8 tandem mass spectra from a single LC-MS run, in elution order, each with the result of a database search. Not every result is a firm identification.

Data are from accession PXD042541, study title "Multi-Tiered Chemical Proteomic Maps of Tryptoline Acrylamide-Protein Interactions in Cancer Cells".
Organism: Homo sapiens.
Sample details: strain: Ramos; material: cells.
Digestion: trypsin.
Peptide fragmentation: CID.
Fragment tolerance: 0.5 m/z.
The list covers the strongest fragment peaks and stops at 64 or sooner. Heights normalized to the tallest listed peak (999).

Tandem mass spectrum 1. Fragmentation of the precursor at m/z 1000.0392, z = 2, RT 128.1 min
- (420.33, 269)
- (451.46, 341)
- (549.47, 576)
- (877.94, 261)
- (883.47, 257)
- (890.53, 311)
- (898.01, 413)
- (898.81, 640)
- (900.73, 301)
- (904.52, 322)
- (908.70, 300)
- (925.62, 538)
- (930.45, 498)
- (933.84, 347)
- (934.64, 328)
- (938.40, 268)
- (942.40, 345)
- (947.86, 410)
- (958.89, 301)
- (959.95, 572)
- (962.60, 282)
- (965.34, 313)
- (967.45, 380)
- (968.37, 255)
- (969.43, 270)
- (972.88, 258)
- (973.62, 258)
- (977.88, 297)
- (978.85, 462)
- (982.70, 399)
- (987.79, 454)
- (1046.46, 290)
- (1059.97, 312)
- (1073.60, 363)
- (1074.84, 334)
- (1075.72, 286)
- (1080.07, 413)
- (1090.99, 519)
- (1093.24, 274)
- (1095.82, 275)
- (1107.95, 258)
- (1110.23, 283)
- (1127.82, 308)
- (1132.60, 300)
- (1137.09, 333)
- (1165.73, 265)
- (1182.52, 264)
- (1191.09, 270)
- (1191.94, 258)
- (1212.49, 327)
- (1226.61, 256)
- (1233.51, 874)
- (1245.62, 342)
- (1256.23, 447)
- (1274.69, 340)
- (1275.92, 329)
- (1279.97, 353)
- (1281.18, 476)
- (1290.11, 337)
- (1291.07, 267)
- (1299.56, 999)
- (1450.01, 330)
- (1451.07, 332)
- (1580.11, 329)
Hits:
- [+304.2071]-DVAENAGLFIDFVQR via the M+1 peak | 35%
Assignments: 549.47 is y4, 1279.97 is y11, 904.52 is b6, 420.33 is b1, 1165.73 is y10

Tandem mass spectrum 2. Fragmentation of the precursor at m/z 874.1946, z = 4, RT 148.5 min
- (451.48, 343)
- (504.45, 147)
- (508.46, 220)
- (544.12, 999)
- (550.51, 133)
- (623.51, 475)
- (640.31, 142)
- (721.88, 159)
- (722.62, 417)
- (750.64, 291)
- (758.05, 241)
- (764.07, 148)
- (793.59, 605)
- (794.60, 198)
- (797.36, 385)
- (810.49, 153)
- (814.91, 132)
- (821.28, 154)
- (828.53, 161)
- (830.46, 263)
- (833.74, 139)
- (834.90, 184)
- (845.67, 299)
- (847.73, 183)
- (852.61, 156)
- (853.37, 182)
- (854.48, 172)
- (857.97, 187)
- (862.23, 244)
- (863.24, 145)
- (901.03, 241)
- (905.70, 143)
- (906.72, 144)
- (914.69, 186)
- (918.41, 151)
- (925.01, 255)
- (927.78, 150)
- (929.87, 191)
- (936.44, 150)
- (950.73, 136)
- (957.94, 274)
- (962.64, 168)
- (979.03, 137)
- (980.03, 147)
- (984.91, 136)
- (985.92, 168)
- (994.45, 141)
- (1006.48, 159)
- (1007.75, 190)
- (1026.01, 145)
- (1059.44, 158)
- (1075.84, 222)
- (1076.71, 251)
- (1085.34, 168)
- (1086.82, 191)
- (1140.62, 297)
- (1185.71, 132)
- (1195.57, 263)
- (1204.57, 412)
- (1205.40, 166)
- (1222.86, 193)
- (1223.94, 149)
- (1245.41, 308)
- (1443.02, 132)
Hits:
- [+304.2071]-EENDLGLFGYWQTEEYQPPVAVDGK[+304.2071] via the M+1 peak | 80%
- [+304.2071]-EENDLGLFGYWQ[+0.9840]TEEYQPPVAVDGK[+304.2071] | 10%
Deamidation and a 13C precursor both add about 1 Da.
Assignments (best match): 544.12 is y8^2+, 793.59 is y5, 623.51 is y3, 722.62 is y4, 451.48 is y1, 1075.84 is b7, 508.46 is y2, 794.60 is y5 M+1, 1222.86 is b8, 1086.82 is y8, 929.87 is b13^2+, 962.64 is b6, 1223.94 is b8 M+1, 905.70 is b5, 994.45 is b14^2+

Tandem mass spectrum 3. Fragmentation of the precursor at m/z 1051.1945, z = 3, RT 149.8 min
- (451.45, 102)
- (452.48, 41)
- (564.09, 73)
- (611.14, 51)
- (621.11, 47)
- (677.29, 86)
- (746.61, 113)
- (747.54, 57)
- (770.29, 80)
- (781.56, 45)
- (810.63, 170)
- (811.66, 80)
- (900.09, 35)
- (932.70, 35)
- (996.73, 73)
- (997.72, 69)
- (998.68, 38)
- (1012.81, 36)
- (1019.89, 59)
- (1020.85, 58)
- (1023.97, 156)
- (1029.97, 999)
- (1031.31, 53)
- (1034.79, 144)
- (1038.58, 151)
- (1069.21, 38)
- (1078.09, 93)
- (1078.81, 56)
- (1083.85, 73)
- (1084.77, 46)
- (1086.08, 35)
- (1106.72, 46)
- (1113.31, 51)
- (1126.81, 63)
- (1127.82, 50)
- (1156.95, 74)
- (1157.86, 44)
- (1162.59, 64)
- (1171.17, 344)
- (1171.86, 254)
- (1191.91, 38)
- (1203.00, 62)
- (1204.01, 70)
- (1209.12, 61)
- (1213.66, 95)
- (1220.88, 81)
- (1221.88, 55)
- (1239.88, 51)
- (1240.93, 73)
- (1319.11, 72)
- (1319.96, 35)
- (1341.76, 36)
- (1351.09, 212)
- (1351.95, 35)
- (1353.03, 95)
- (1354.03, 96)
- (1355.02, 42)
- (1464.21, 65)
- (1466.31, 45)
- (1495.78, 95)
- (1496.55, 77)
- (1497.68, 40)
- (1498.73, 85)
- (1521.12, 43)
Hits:
- [+304.2071]-FSELSEELLWEYVHSGEPM[+15.9949]DK[+304.2071] via the M+2 peak | 95%
Formula: C130[13C]14H215N27[15N]4O45S; Calculated monoisotopic mass: 3148.5560 Da
Assignments: 810.63 is y4, 451.45 is y1, 1354.03 is b9 M+1, 1353.03 is b9, 677.29 is b9^2+, 1220.88 is y8, 770.29 is b10^2+, 811.66 is y4 M+1, 1083.85 is y7, 996.73 is y6, 1126.81 is b7, 1239.88 is b8, 1127.82 is b7 M+1, 1084.77 is y7 M+1, 781.56 is b4, 1012.81 is y14^2+

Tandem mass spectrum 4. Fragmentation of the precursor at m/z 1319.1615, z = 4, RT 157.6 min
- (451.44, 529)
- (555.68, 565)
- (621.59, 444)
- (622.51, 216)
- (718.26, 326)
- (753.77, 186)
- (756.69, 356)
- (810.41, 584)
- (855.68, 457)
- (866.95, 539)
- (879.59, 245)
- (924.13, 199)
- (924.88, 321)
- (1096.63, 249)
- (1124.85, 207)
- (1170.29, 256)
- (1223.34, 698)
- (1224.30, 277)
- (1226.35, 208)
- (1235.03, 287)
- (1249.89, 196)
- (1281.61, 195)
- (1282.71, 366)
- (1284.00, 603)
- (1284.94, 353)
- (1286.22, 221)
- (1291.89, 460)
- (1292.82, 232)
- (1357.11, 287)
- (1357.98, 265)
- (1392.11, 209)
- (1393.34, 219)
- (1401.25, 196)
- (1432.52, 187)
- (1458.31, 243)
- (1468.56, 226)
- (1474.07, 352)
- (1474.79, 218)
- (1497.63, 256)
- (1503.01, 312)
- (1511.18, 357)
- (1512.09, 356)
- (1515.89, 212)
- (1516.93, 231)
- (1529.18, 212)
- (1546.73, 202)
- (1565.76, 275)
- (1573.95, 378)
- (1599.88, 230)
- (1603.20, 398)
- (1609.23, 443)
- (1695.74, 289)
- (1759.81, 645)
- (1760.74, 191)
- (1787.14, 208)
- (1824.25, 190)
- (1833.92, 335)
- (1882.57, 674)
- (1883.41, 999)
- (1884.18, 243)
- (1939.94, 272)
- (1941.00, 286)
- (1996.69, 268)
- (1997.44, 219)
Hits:
- [+304.2071]-TASIK[+304.2071]PEVALLDTQ[+0.9840]DM[+15.9949]ENMSDDDGWEFVNLGDQQSFGIK[+304.2071] | 25%
- [+304.2071]-TASIK[+304.2071]PEVALLDTQDM[+15.9949]ENMSDDDGWEFVNLGDQQSFGIK[+304.2071] via the M+1 peak | 20%
- [+304.2071]-TASIK[+304.2071]PEVALLDTQDM[+15.9949]EN[+0.9840]MSDDDGWEFVNLGDQQSFGIK[+304.2071] | 10%
- [+304.2071]-TASIK[+304.2071]PEVALLDTQ[+0.9840]DMENM[+15.9949]SDDDGWEFVNLGDQQSFGIK[+304.2071] | 5%
Assignments (best match): 1882.57 is b28^2+, 1759.81 is b26^2+, 1284.00 is y9, 810.41 is b10^2+, 555.68 is b5^2+, 866.95 is b11^2+, 451.44 is y1, 1291.89 is b18^2+, 855.68 is y5, 621.59 is y3, 1284.94 is y9 M+1, 718.26 is b8^2+, 1235.03 is b17^2+, 1170.29 is b16^2+, 1096.63 is b15^2+, 1458.31 is b21^2+, 1468.56 is y23^2+, 622.51 is y3 M+1, 1515.89 is b22^2+, 1392.11 is b20-H2O^2+, 924.13 is b12^2+, 1281.61 is y20^2+, 1824.25 is b27-H2O^2+, 753.77 is b9^2+

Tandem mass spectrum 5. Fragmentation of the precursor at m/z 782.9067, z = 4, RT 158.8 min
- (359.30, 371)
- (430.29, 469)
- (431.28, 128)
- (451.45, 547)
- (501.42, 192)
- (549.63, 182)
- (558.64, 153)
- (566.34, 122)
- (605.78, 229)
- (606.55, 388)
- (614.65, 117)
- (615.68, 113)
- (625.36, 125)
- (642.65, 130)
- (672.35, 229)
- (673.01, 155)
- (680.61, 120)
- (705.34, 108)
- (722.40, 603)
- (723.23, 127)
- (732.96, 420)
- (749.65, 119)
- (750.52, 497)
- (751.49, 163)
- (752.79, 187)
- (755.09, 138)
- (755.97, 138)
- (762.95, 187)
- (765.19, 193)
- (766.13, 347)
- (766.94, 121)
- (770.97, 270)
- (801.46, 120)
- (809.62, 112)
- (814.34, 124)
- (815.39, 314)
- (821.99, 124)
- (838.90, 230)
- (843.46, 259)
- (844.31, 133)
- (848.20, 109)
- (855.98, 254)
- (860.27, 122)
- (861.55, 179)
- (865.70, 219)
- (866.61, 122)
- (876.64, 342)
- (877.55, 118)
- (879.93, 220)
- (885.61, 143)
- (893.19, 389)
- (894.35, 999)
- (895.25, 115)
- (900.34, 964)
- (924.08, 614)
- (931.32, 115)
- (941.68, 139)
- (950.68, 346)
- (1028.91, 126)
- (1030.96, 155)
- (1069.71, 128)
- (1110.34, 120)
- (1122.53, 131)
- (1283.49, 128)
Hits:
- [+304.2071]-ATFAGLYSLDVGEEGDQAIAEALAAPSR via the M+2 peak | 90%
Formula: C131[13C]7H217N33[15N]2O47; Calculated monoisotopic mass: 3125.5842 Da
Assignments: 430.29 is y4, 606.55 is b3-H2O, 359.30 is y3, 879.93 is b14^2+, 865.70 is b6, 501.42 is y5, 885.61 is y9, 1069.71 is y11, 431.28 is y4 M+1, 814.34 is y8 or y16^2+, 866.61 is b6 M+1, 614.65 is y6

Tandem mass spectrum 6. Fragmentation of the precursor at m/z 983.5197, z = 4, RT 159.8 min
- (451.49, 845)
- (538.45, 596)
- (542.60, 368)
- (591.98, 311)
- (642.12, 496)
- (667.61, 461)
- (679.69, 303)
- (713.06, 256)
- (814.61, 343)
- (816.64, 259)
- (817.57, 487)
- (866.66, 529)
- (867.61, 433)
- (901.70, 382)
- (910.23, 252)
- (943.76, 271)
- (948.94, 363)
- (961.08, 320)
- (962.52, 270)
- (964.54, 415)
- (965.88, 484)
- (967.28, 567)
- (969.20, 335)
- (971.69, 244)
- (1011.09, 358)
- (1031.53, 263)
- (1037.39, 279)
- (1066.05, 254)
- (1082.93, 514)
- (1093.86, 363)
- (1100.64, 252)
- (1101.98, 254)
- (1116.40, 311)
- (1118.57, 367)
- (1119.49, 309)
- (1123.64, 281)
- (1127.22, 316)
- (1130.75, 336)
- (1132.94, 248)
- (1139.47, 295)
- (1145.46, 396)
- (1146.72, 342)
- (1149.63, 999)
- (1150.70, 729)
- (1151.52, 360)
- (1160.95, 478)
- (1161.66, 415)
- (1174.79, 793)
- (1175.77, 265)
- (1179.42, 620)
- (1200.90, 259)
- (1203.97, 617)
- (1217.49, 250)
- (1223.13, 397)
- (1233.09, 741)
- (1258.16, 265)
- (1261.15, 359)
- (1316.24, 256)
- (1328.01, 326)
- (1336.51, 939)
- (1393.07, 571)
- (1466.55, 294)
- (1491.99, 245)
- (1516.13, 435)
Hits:
- NTPVSPGSTFPDVK[+304.2071]PDLEDVDGVLFVSFESK[+304.2071] | 90%
Formula: C166[13C]14H278N36[15N]4O57; Calculated monoisotopic mass: 3930.0436 Da; Precursor error: +1.6 ppm
Assignments: 1336.51 is b23^2+, 451.49 is y1, 538.45 is y2, 1393.07 is b24^2+, 866.66 is b14^2+, 667.61 is y3, 1516.13 is b26^2+, 901.70 is y5, 1093.86 is b18^2+ or y24^3+, 814.61 is y4, 1466.55 is b25^2+, 1258.16 is b21^2+, 1200.90 is b20^2+ or b12, 1100.64 is y17^2+, 971.69 is b10-NH3

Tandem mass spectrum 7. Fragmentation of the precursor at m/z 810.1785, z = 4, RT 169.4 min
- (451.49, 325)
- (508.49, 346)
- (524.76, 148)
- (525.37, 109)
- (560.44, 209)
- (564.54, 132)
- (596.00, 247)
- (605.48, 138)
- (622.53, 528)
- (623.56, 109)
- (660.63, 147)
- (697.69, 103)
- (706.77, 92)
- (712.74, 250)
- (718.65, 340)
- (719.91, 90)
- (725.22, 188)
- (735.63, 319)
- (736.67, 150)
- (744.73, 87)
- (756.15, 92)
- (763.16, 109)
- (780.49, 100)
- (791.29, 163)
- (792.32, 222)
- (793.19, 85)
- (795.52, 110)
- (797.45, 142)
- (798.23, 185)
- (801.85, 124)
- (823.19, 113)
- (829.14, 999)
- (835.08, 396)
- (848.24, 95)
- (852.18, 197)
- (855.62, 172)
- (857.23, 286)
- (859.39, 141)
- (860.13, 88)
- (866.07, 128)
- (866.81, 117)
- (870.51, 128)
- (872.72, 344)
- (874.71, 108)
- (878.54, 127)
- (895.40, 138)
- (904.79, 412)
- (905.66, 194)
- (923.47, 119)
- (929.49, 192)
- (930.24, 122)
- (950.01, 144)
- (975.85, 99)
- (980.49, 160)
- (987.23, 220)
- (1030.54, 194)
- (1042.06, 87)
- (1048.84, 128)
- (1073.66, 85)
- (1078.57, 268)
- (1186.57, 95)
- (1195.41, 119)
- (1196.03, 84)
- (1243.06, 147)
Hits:
- [+304.2071]-AQNSTELAAEEYTLM[+15.9949]SIDTIINGK[+304.2071] via the M+1 peak | 90%
Formula: C127[13C]14H232N30[15N]4O49S; Calculated monoisotopic mass: 3235.6779 Da
Assignments: 622.53 is y3, 904.79 is b14-H2O^2+, 508.49 is y2, 451.49 is y1, 735.63 is y4, 857.23 is b13^2+, 987.23 is b15^2+, 1030.54 is b16^2+ or b7-H2O, 736.67 is y4 M+1, 605.48 is y3-NH3, 895.40 is y13^2+, 1048.84 is b7, 1195.41 is b19^2+, 623.56 is y3 M+1, 706.77 is y10^2+

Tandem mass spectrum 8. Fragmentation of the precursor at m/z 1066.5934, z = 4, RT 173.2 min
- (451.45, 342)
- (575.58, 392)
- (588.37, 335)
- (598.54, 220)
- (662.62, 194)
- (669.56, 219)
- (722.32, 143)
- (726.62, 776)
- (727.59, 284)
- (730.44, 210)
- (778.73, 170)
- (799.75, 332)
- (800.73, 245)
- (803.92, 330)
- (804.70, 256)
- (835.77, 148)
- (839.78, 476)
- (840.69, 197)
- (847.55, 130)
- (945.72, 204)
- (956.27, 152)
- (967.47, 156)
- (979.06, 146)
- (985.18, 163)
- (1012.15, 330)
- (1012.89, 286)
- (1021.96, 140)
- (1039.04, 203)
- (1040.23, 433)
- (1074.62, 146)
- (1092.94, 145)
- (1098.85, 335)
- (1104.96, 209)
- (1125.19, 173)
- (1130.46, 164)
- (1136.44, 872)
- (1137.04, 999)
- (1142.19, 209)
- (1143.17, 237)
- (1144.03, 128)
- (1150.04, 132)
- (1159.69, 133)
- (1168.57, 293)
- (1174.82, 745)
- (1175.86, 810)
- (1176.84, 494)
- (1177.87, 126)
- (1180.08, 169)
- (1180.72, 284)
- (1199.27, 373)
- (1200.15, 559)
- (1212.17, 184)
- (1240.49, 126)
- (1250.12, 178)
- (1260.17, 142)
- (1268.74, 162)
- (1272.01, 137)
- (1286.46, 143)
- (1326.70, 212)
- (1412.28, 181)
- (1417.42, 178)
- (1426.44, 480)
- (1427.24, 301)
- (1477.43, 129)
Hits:
- [+304.2071]-AILK[+304.2071]DPPVILYDEATSSLDSITEETILGAM[+15.9949]K[+304.2071] via the M+1 peak | 90%
Formula: C172[13C]21H320N36[15N]6O61S; Calculated monoisotopic mass: 4261.3476 Da
Assignments: 726.62 is y4, 839.78 is y5, 575.58 is b5^2+, 451.45 is y1, 1168.57 is b16^2+, 727.59 is y4 M+1, 598.54 is y2, 669.56 is y3, 1039.04 is b13^2+, 840.69 is y5 M+1, 1212.17 is b17^2+, 778.73 is b9^2+, 1074.62 is b14^2+, 722.32 is b8^2+